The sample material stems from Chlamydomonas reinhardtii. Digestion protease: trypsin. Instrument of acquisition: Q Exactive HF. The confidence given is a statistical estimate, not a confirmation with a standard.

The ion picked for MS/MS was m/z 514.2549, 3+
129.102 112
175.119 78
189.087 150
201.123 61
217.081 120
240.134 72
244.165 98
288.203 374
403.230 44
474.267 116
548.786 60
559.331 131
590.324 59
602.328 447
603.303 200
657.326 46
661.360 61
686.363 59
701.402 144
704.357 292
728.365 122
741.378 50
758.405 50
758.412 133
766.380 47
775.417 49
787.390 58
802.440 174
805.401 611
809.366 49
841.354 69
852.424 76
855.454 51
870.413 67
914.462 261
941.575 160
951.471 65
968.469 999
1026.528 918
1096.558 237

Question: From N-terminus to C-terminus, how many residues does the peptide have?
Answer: It has 13 residues.

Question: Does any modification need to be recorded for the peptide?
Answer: The answer is no.

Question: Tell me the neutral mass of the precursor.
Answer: Taking the proton mass 1.00728 off the m/z and then multiplying by 3 gives 1539.743 Da.

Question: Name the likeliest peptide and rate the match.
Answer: SEVEKYTTEADLR - almost certain, 99%

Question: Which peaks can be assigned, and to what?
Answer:
- y1, 175.12
- a2, 189.09
- b2, 217.08
- y2, 288.20
- y3, 403.23
- y4, 474.27
- y9^2, 548.79
- y6, 704.36
- y7-18, 787.39
- y7, 805.40
- y8, 968.47
- y9, 1096.56

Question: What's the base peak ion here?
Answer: The ion observed at m/z 968.469 is y8. It represents the last 8 residues (YTTEADLR), charge 1+.

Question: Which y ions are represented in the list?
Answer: y1, y2, y3, y4, y6, y7, y8 and y9.